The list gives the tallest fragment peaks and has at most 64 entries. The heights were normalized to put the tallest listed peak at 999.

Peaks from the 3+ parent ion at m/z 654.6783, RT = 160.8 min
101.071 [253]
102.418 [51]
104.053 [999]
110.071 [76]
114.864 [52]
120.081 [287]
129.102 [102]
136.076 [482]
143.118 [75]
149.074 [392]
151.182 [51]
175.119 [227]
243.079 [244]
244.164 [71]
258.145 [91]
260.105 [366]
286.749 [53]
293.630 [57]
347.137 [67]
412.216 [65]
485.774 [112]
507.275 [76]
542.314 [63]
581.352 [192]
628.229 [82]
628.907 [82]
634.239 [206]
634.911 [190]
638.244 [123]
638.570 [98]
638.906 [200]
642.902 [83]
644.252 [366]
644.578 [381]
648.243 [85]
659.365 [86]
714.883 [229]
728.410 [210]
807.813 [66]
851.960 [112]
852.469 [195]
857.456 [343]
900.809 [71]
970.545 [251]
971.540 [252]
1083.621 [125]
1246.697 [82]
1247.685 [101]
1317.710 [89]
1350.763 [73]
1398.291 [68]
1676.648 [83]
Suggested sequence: MQSGLQAYLLEFHGLVR (high, 99%)
Modifications: none
Monoisotopic mass: 1961.0193 Da
Mass error: -3.2 ppm
Backbone bonds with an ion: 10 of 16
Assigned peaks: 175.119: y1; 581.352: y5; 728.410: y6; 857.456: y7; 970.545: y8; 485.774: y8++; 1083.621: y9; 542.314: y9++; 1246.697: y10; 1317.710: y11; 659.365: y11++; 851.960: y15++; 260.105: b2; 347.137: b3; 714.883: y12-NH3++; 243.079: b2-NH3; 258.145: SGL internal; 101.071: immonium Q; 104.053: immonium M; 110.071: immonium H; 120.081: immonium F; 136.076: immonium Y; 852.469: y15++ isotope

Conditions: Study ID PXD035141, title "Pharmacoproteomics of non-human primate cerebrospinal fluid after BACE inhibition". Source species: Macaca mulatta. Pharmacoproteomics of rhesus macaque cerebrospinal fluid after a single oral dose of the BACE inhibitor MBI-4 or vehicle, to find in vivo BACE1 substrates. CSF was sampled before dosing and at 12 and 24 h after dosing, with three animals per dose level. Sample conditions: material: cerebrospinal fluid. Protein digestion was performed with trypsin. Measured on Q Exactive (HCD).